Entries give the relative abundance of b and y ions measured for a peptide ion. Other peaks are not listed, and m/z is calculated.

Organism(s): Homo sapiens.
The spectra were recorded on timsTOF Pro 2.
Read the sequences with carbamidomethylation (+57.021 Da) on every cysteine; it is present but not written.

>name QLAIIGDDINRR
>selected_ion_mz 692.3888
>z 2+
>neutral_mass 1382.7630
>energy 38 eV
Product m/z | RA | annotation
--- | --- | ---
313.187 | 720 | b3
331.220 | 765 | y2
539.355 | 1000 | b5
558.347 | 689 | y4
673.374 | 758 | y5
826.430 | 856 | b8
845.422 | 780 | y7
958.506 | 553 | y8
1071.591 | 508 | y9
END

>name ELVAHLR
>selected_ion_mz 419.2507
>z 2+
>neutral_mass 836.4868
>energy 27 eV
Product m/z | RA | annotation
--- | --- | ---
288.203 | 761 | y2
425.262 | 908 | y3
496.299 | 1000 | y4
595.367 | 826 | y5
708.452 | 651 | y6
END

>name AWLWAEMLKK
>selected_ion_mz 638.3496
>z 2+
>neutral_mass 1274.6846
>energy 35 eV
Product m/z | RA | annotation
--- | --- | ---
258.124 | 707 | b2
371.208 | 773 | b3
557.287 | 420 | b4
648.375 | 630 | y5
719.412 | 1000 | y6
905.491 | 536 | y7
1018.575 | 818 | y8
END

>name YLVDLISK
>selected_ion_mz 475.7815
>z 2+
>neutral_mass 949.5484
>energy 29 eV
Product m/z | RA | annotation
--- | --- | ---
234.145 | 340 | y2
277.155 | 309 | b2
347.229 | 415 | y3
460.313 | 226 | y4
491.250 | 302 | b4
575.340 | 404 | y5
604.334 | 162 | b5
674.408 | 1000 | y6
787.492 | 494 | y7
END

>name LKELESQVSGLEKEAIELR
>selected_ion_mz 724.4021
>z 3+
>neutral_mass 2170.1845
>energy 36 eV
Product m/z | RA | annotation
--- | --- | ---
371.229 | 444 | b3
414.727 | 1000 | b7^2
429.756 | 631 | y7^2
484.313 | 406 | b4
494.277 | 631 | y8^2
530.330 | 605 | y4
579.330 | 639 | y10^2
601.367 | 459 | y5
622.846 | 677 | y11^2
657.351 | 444 | b12^2
730.409 | 646 | y6
779.925 | 504 | y14^2
828.446 | 474 | b7
844.447 | 752 | y15^2
858.504 | 256 | y7
877.980 | 308 | b16^2
900.989 | 752 | y16^2
927.515 | 353 | b8
965.510 | 372 | y17^2
987.547 | 214 | y8
1071.568 | 229 | b10
1157.652 | 384 | y10
1244.684 | 184 | y11
1313.695 | 361 | b12
END

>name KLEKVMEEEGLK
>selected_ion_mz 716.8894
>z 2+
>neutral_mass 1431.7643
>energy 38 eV
Product m/z | RA | annotation
--- | --- | ---
371.229 | 1000 | b3
835.387 | 680 | y7
934.455 | 626 | y8
1062.550 | 840 | y9
1191.593 | 393 | y10
1286.666 | 707 | b11
1304.677 | 767 | y11
END

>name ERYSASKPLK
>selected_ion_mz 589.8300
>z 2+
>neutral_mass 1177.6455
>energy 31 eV
Product m/z | RA | annotation
--- | --- | ---
357.250 | 833 | y3
607.283 | 1000 | b5
694.315 | 321 | b6
730.446 | 179 | y7
822.410 | 872 | b7
END

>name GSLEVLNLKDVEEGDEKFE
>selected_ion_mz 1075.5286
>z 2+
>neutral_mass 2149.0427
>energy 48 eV
Product m/z | RA | annotation
--- | --- | ---
599.340 | 789 | b6
713.383 | 641 | b7
724.315 | 507 | y6
826.467 | 521 | b8
853.357 | 922 | y7
982.400 | 627 | y8
1069.589 | 197 | b10
1168.657 | 563 | b11
1196.495 | 239 | y10
1297.700 | 324 | b12
1324.590 | 521 | y11
1551.717 | 1000 | y13
1598.791 | 556 | b15
END

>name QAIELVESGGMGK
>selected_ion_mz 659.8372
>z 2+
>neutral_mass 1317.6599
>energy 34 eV
Product m/z | RA | annotation
--- | --- | ---
313.187 | 573 | b3
392.196 | 422 | y4
442.230 | 551 | b4
449.218 | 604 | y5
536.250 | 498 | y6
555.314 | 382 | b5
665.292 | 1000 | y7
764.361 | 902 | y8
877.445 | 609 | y9
1006.487 | 440 | y10
1119.571 | 613 | y11
1190.609 | 573 | y12
END

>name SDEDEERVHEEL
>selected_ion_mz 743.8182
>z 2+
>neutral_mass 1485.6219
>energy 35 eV
Product m/z | RA | annotation
--- | --- | ---
332.109 | 1000 | b3
390.187 | 665 | y3
447.136 | 555 | b4
527.246 | 472 | y4
626.314 | 879 | y5
705.221 | 428 | b6
782.416 | 780 | y6
960.391 | 604 | b8
1040.501 | 566 | y8
1097.449 | 374 | b9
1226.492 | 379 | b10
1284.570 | 505 | y10
END

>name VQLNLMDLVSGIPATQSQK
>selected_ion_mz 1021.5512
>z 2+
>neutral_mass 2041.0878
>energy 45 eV
Product m/z | RA | annotation
--- | --- | ---
228.134 | 531 | b2
341.218 | 667 | b3
490.262 | 206 | y4
568.345 | 522 | b5
591.310 | 627 | y5
662.347 | 460 | y6
699.386 | 316 | b6
759.400 | 1000 | y7
814.413 | 570 | b7
872.484 | 110 | y8
927.497 | 303 | b8
929.505 | 452 | y9
1016.537 | 706 | y10
1026.565 | 307 | b9
1113.597 | 355 | b10
1115.605 | 338 | y11
1170.619 | 487 | b11
1228.690 | 452 | y12
1283.703 | 544 | b12
1343.717 | 478 | y13
1451.793 | 202 | b14
1474.757 | 421 | y14
END

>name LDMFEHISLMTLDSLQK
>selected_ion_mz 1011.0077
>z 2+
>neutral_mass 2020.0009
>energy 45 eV
Product m/z | RA | annotation
--- | --- | ---
360.159 | 562 | b3
388.255 | 830 | y3
475.287 | 645 | y4
507.227 | 603 | b4
590.314 | 479 | y5
636.270 | 407 | b5
703.398 | 479 | y6
773.329 | 1000 | b6
886.413 | 433 | b7
935.487 | 294 | y8
973.445 | 412 | b8
1048.571 | 335 | y9
1086.529 | 587 | b9
1135.603 | 129 | y10
1217.569 | 438 | b10
1248.687 | 263 | y11
1318.617 | 366 | b11
1431.701 | 521 | b12
END

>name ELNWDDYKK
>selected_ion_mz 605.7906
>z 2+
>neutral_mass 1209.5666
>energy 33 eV
Product m/z | RA | annotation
--- | --- | ---
357.177 | 584 | b3
438.271 | 278 | y3
553.298 | 504 | y4
668.325 | 653 | y5
854.404 | 959 | y6
936.373 | 403 | b7
968.447 | 1000 | y7
END